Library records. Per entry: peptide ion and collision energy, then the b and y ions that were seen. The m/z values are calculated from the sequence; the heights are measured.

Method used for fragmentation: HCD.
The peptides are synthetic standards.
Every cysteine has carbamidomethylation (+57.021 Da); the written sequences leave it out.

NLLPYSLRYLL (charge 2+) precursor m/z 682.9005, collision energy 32
132.10 1 y1
228.13 25 b2
341.22 21 b3
512.79 10 y8++
564.35 2 y4
617.35 2 b10++
677.43 2 y5
764.47 7 y6
927.53 6 y7
1024.58 100 y8
1137.67 10 y9

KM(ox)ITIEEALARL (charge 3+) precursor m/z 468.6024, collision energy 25
132.10 8 y1
236.67 16 y4++
245.64 2 b4++
272.18 13 y5++
276.14 2 b2
288.20 13 y2
336.71 4 y6++
359.24 98 y3
366.70 15 b6++
389.22 7 b3
401.23 4 y7++
431.22 25 b7++
466.74 13 b8++
472.32 100 y4
490.27 40 b4
523.28 4 b9++
543.36 74 y5
603.35 67 b5
636.85 7 b11++
672.40 48 y6
732.40 36 b6
801.45 12 y7
861.44 28 b7
932.48 17 b8

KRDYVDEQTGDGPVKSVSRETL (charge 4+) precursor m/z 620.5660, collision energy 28
132.10 10 y1
331.68 8 b5++
389.20 27 b6++
400.23 5 b3
453.72 11 b7++
460.26 11 y8++
482.59 3 y14+++
517.75 25 b8++
558.32 5 y10++
563.29 8 b4
568.27 11 b9++
586.84 53 y11++
605.33 15 y5
644.35 8 y12++
654.30 22 b11++
662.36 14 b5
672.86 62 y13++
682.81 10 b12++
704.39 10 y6
723.38 100 y14++
777.39 20 b6
780.87 18 b14++
787.41 25 y15++
791.43 39 y7
851.93 23 y16++
906.43 11 b7
909.45 12 y17++
919.52 10 y8
1172.66 3 y11

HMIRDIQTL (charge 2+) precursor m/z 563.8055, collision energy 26
132.10 6 y1
233.15 27 y2
269.11 47 b2
327.16 6 b5++
361.21 6 y3
382.19 5 b3
383.71 7 b6++
447.73 94 b7++
498.26 100 b8++
653.32 15 b5
745.42 10 y6
766.40 15 b6
858.50 67 y7
894.46 45 b7
989.54 57 y8
995.51 5 b8